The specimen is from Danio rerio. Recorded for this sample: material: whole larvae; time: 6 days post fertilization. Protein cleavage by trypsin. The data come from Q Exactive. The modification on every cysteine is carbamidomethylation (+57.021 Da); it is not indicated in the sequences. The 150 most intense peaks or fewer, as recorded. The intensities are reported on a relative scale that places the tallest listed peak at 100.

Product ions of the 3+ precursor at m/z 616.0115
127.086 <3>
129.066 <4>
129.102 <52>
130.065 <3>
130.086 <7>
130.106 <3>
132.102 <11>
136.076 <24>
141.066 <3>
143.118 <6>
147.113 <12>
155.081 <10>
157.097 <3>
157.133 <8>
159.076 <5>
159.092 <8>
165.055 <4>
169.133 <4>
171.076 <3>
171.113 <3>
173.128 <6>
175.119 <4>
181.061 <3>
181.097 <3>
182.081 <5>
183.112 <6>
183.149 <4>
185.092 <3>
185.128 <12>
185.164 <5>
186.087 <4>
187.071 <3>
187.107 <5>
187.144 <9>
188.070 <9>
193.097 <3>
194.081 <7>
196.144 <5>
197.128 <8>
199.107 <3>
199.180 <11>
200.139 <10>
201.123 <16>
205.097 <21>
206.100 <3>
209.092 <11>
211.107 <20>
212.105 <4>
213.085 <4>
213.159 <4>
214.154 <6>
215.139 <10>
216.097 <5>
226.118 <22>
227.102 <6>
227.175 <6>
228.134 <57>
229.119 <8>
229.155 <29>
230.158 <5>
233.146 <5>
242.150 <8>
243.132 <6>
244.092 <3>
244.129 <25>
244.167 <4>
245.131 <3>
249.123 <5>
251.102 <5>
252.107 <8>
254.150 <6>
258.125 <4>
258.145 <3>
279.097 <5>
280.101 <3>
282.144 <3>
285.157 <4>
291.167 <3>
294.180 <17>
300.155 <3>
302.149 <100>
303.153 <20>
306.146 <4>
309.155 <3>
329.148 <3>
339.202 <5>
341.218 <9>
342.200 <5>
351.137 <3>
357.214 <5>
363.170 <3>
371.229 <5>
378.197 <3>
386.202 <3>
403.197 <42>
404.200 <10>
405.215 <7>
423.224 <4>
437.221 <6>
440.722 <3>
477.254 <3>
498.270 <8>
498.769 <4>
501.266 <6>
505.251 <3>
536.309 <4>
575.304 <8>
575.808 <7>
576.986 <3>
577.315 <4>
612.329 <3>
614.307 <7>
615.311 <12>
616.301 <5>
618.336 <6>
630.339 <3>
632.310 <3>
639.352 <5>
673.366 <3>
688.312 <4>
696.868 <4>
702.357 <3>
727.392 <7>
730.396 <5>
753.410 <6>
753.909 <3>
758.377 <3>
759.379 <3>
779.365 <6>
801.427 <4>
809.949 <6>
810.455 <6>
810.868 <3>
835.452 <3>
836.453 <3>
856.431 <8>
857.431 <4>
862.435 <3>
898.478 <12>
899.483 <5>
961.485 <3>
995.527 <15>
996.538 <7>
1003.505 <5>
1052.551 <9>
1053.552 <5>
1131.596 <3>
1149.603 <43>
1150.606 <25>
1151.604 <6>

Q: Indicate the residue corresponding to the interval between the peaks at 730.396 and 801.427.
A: The difference is 71.031, which corresponds to alanine (A), residue mass 71.037.

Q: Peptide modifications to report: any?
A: The answer is no.

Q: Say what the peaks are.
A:
* 147.11 = y1
* 294.18 = y2
* 423.22 = y3
* 536.31 = y4
* 673.37 = y5
* 730.40 = y6
* 801.43 = y7
* 898.48 = y8
* 995.53 = y9
* 498.27 = y9²⁺
* 1052.55 = y10
* 1149.60 = y11
* 575.30 = y11²⁺
* 639.35 = y12²⁺
* 696.87 = y13²⁺
* 753.41 = y14²⁺
* 809.95 = y15²⁺
* 228.13 = b2
* 341.22 = b3
* 129.10 = y1-H2O
* 130.09 = y1-NH3
* 405.22 = y3-H2O
* 1131.60 = y11-H2O
* 211.11 = b2-NH3
* 200.14 = a2
* 226.12 = int PAG
* 342.20 = int ILD
* 357.21 = int LDK
* 130.11 = y1-H2O 13C
* 498.77 = y9²⁺ 13C
* 575.81 = y11²⁺ 13C
* 753.91 = y14²⁺ 13C
* 810.46 = y15²⁺ 13C
* 899.48 = y8 13C
* 996.54 = y9 13C
* 1053.55 = y10 13C
* 1150.61 = y11 13C
* 1151.60 = y11 13C2

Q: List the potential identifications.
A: VQILDKPGPPAGHIEFK
Confidence: 0.99

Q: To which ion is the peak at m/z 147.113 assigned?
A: The ion observed at m/z 147.113 is y1. It represents the last residue (K), charge 1+.

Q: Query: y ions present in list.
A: y1, y2, y3, y4, y5, y6, y7, y8, y9, y10, y11, y12, y13, y14 and y15.

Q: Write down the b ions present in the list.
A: b2 and b3.